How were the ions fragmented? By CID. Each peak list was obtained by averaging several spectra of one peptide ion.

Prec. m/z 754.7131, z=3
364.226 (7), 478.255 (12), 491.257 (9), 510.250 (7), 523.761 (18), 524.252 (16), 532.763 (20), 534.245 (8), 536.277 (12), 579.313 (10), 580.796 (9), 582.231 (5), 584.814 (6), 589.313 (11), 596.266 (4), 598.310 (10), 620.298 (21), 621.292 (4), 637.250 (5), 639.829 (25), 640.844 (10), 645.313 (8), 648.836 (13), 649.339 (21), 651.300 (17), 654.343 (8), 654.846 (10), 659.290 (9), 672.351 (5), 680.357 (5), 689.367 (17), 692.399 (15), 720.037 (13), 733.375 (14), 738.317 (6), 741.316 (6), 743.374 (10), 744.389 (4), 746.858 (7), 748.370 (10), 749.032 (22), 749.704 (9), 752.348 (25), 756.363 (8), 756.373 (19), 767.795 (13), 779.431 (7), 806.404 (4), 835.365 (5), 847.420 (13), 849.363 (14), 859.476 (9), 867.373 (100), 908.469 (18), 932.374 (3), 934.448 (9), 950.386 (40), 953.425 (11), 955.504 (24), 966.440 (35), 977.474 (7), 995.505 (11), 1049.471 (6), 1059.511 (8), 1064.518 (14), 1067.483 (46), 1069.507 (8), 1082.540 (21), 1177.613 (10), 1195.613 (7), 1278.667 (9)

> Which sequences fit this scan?
LIHSQISESSLTVDTDFQNK
Assignment confidence: almost certain

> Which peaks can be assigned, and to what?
[(364.226, "b3"), (532.763, "b10-H2O²⁺"), (534.245, "y9²⁺"), (536.277, "y4"), (579.313, "b5"), (589.313, "b11-H2O²⁺"), (598.310, "b11²⁺"), (639.829, "b12-H2O²⁺"), (648.836, "b12²⁺"), (651.300, "y5"), (689.367, "b13-H2O²⁺"), (692.399, "b6"), (749.032, "precursor-NH3³⁺"), (752.348, "y6"), (779.431, "b7"), (806.404, "b15²⁺"), (849.363, "y7-H2O"), (867.373, "y7"), (908.469, "b8"), (966.440, "y8"), (995.505, "b9"), (1049.471, "y9-H2O"), (1064.518, "b10-H2O"), (1067.483, "y9"), (1082.540, "b10"), (1177.613, "b11-H2O"), (1195.613, "b11")]

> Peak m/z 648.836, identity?
m/z 648.836 represents b12²⁺, namely the first 12 residues (LIHSQISESSLT), charge 2+.